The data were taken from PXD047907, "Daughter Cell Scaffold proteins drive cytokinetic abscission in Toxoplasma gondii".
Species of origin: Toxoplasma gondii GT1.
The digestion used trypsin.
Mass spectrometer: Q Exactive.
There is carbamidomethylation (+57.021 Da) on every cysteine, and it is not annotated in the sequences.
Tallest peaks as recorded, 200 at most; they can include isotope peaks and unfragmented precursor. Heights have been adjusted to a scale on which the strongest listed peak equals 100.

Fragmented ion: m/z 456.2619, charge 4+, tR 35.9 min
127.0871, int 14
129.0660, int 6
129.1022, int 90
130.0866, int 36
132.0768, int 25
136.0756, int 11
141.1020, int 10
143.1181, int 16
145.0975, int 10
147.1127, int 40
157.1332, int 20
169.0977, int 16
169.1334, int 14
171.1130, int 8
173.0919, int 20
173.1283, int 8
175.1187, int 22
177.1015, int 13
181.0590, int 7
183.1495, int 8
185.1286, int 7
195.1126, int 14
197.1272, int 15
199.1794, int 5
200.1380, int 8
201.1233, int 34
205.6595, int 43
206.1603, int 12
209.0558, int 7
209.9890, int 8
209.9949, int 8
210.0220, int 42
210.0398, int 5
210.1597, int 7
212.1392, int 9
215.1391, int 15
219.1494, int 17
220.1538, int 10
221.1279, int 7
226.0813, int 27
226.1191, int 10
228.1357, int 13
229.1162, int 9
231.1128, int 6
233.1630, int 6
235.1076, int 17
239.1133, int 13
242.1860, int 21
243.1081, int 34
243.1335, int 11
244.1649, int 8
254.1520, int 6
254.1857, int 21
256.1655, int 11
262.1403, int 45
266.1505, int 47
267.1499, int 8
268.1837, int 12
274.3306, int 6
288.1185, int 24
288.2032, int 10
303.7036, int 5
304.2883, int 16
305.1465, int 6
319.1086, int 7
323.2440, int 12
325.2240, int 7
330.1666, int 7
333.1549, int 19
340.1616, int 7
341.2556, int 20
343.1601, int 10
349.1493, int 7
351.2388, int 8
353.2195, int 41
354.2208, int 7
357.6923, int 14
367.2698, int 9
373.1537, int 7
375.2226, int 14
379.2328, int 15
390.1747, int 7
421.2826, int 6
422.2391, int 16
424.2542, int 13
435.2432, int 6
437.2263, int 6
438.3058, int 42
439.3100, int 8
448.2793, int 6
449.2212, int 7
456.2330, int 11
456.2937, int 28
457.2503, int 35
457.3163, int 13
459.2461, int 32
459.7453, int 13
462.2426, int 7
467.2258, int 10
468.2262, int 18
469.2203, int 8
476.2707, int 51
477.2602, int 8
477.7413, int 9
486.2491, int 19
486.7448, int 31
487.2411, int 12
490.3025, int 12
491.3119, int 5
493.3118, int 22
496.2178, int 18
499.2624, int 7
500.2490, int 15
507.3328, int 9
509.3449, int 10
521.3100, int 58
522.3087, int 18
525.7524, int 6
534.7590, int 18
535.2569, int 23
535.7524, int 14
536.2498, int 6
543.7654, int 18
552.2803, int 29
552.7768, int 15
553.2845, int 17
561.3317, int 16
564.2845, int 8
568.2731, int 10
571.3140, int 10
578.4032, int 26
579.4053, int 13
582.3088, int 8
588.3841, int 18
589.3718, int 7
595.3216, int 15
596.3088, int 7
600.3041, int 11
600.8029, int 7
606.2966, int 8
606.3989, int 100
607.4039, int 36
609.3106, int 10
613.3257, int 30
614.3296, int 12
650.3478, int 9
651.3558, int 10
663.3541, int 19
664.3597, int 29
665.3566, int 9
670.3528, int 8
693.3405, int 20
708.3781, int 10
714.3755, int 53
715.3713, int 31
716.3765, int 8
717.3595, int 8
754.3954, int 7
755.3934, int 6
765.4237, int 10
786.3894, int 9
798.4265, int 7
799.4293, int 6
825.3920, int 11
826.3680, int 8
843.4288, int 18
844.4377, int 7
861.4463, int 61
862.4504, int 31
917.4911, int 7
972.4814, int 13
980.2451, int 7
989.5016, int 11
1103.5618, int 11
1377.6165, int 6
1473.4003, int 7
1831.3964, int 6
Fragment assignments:
- 129.1022: y1-H2O
- 130.0866: y1-NH3
- 147.1127: y1
- 242.1860: b2
- 262.1403: y2
- 266.1505: internal-PPA
- 268.1837: b5++
- 303.7036: b6++
- 323.2440: b3-H2O
- 325.2240: internal-KVP
- 330.1666: internal-TLD
- 340.1616: internal-THT
- 341.2556: b3
- 351.2388: b7-H2O++
- 357.6923: y6++
- 375.2226: y3
- 379.2328: internal-PPAI
- 390.1747: internal-NQF
- 421.2826: b4-NH3
- 438.3058: b4
- 439.3100: b4 isotope
- 459.2461: y4-NH3
- 462.2426: y12+++
- 467.2258: internal-HTLD
- 476.2707: y4
- 486.2491: y8-H2O++
- 486.7448: y8-NH3++
- 543.7654: y9-NH3++
- 552.2803: y9++
- 552.7768: y9++ isotope
- 578.4032: a6
- 579.4053: a6 isotope
- 588.3841: b6-H2O
- 589.3718: b6-NH3
- 595.3216: y5-H2O
- 596.3088: y5-NH3
- 600.3041: y10-NH3++
- 600.8029: y10-NH3++ isotope
- 606.3989: b6
- 607.4039: b6 isotope
- 613.3257: y5
- 614.3296: y5 isotope
- 714.3755: y6
- 843.4288: y7-H2O
- 844.4377: y7-H2O isotope
- 861.4463: y7
- 862.4504: y7 isotope
- 972.4814: y8-NH3
- 989.5016: y8
- 1103.5618: y9
Rank 1: LKVPPAINQFTHTLDK
Match confidence: 99%
PTMs: none
Elemental formula: C84H136N22O23
Mass error: +2.0 ppm
Intensity explained: 41%
Cleavages seen: 14 of 15
Source protein: 60S ribosomal protein L7a (TGGT1_261570, A0A125YW74)
Order taken from the database: L1-K2